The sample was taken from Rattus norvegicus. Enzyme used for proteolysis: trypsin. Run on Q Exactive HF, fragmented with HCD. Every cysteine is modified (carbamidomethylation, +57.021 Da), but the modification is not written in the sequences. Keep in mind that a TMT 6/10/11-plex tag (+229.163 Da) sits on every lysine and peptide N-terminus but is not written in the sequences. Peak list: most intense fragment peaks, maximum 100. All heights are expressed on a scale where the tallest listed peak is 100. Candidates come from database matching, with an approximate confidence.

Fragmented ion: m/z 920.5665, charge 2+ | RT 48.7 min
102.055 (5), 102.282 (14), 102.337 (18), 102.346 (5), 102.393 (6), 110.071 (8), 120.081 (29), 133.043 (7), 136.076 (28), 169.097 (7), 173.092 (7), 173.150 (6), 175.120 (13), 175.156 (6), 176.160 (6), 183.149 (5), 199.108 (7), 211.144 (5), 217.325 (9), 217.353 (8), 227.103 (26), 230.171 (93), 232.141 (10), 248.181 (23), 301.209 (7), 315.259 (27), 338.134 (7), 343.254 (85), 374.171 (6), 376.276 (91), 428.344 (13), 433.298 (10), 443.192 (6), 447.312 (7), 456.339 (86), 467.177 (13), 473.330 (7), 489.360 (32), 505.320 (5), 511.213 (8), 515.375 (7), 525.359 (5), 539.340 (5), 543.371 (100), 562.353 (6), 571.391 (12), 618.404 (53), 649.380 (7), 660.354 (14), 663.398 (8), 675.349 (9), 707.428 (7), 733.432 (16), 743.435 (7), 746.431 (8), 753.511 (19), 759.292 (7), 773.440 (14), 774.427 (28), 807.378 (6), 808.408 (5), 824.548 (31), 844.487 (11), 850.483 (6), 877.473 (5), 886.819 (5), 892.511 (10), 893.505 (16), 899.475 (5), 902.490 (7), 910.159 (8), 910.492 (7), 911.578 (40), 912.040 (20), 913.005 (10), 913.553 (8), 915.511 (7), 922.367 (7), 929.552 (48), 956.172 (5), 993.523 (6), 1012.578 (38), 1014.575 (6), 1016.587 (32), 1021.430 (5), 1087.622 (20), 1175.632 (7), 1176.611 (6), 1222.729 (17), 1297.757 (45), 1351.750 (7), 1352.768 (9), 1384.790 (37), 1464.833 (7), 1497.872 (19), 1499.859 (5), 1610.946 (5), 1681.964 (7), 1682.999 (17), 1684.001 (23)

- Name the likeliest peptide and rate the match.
  LISPLASPVDEIK
Reliability: high
Competing matches: n/a

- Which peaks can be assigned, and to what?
  y1 +K 376.28
y2 +I 489.36
y3 +E 618.40
y4 +D 733.43
y6 +PV 929.55
y7 +S 1016.59
y8 +A 1087.62
y10 +PL 1297.76
y10++ 649.38
y11 +S 1384.79
y12 +I 1497.87
b1 +L 343.25
b2 +I 456.34
b3 +S 543.37
b5 +PL 753.51
b6 +A 824.55
b7 +S 911.58
b10 +PVD 1222.73
b3-H2O 525.36
a1 315.26
a2 428.34
a3 515.38
int. PL-CO 183.15
int. PL 211.14
imm E 102.06
intact tag 230.17

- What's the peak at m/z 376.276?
  The signal at m/z 376.276 is annotated y1: the last residue (K), charge 1+.

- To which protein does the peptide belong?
  AT hook containing transcription factor 1 (Ahctf1, A0A0G2K160), residues 2265 to 2277.

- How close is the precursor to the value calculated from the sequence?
  m/z calculated: 920.5634. Resulting error: +3.3 ppm.